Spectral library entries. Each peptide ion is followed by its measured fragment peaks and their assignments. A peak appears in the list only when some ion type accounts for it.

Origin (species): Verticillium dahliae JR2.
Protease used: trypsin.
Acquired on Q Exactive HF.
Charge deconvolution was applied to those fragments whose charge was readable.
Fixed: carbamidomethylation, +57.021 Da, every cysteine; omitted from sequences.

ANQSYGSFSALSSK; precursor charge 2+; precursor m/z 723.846
101.072/153 (imm. Q)
120.082/78 (imm. F)
129.102/120 (y1-18)
130.087/71 (y1-17)
136.076/154 (imm. Y)
147.113/134 (y1)
158.093/53 (a2)
169.061/134 (b2-17)
186.087/247 (b2)
188.103/41 (int(QS-28))
198.087/77 (int(QS-18))
216.098/84 (int(QS))
216.135/53 (y2-18)
234.145/126 (y2)
243.109/108 (int(NQ))
297.119/162 (b3-17)
314.146/212 (b3)
321.177/444 (y3)
383.168/126 (b4-18)
384.152/93 (b4-17)
401.179/87 (b4)
434.262/229 (y4)
505.298/180 (y5)
592.330/307 (y6)
622.304/210 (y12-18(2+))
739.401/235 (y7)
826.430/240 (y8)
865.437/84 (y9-18)
883.453/999 (y9)
1028.509/25 (y10-18)
1046.517/722 (y10)
1115.540/53 (y11-18)
1133.548/699 (y11)
1244.585/114 (y12-17)
1261.603/64 (y12)
ID confidence: confident, 99%

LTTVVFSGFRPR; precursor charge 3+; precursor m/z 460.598
120.081/441 (imm. F)
171.149/79 (int(VV-28))
173.129/827 (int(TV-28))
175.118/149 (y1)
183.113/70 (int(TV-18))
187.143/530 (a2)
197.129/290 (b2-18)
199.144/70 (int(VV))
201.123/582 (int(TV))
215.139/304 (b2)
272.171/137 (y2)
298.174/101 (b3-18)
300.192/110 (int(TVV))
532.801/149 (y9(2+))
633.847/130 (y11(2+))
702.365/299 (y6-17)
719.397/170 (y6)
849.436/323 (y7-17)
866.459/291 (y7)
948.500/112 (y8-17)
965.530/847 (y8)
1165.649/999 (y10)
ID confidence: confident, 99%

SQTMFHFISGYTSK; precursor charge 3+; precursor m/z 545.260
120.081/702 (imm. F)
129.103/562 (y1-18)
130.087/167 (y1-17)
136.076/507 (imm. Y)
147.113/299 (y1)
159.092/84 (y3-18(2+))
173.130/56 (int(IS-28))
199.071/172 (b2-17)
201.125/70 (int(IS))
205.100/270 (int(TM-28))
216.098/602 (b2)
216.135/141 (y2-18)
233.096/209 (int(TM))
234.145/454 (y2)
257.139/276 (int(FH-28))
285.135/544 (int(FH))
335.192/327 (y3)
416.174/89 (int(MFH))
432.204/67 (int(FHF))
498.260/70 (y4)
517.222/169 (int(TMFH))
555.275/207 (y5)
624.298/65 (y6-18)
642.309/999 (y6)
659.322/63 (y11(2+))
709.837/330 (y12(2+))
755.393/560 (y7)
765.357/244 (y13-17(2+))
902.462/814 (y8)
1039.522/599 (y9)
1186.584/323 (y10)
ID confidence: confident, 99%